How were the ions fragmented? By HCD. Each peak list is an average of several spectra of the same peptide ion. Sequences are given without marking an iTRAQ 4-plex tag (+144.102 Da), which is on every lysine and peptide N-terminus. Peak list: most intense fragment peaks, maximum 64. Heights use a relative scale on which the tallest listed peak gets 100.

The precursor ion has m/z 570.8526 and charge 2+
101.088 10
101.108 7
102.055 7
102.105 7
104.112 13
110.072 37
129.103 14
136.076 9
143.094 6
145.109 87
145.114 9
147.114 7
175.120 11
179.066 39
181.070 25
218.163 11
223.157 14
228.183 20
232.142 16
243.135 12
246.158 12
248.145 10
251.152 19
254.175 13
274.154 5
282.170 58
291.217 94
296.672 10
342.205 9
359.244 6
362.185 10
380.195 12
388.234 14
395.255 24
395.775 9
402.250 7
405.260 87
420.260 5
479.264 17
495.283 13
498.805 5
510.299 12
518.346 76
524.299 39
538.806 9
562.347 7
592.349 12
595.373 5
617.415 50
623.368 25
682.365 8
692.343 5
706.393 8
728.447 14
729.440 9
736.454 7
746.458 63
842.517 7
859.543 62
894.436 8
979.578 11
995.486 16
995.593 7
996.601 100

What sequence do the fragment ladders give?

From precursor m/z 570.8526 and charge 2+, the neutral mass comes to 1139.691 Da.

y ladder as read from the C-terminus, with water plus a proton (19.018) as the base:
y1 291.217: +272.199 = K(+144.10)
y2 405.260: +114.043 = N
y3 518.346: +113.086 = L/I
y4 617.415: +99.069 = V
y5 746.458: +129.043 = E
y6 859.543: +113.085 = L/I
Delta (MH+ - last y): 281.15 = H with the terminal +144.10

Series: b; read from: N-terminus; start: a proton (1.007):
b1 282.170: +281.163 = H with the terminal +144.10
b2 395.255: +113.085 = L/I
b3 524.299: +129.044 = E
b4 623.368: +99.069 = V
b5 736.454: +113.086 = L/I
Last b -> MH+ - H2O (whole peptide): 386.23 = maybe K(+144.10) + N; order not shown

Spectrum assigned to HIEVLNK (calc. 1139.691 Da). The ladders do not distinguish L from I.

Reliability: 99%
Annotated peaks: 102.055 is immonium E, 110.072 is immonium H, 145.109 is cleaved tag, 243.135 is internal IE, 254.175 is a1, 282.170 is b1, 291.217 is y1, 342.205 is internal IEV, 388.234 is y2-17, 395.255 is b2, 405.260 is y2, 518.346 is y3, 524.299 is b3, 562.347 is prec-17^2+, 595.373 is a4, 617.415 is y4, 623.368 is b4, 728.447 is y5-18, 729.440 is y5-18 13C, 736.454 is b5, 746.458 is y5, 842.517 is y6-17, 859.543 is y6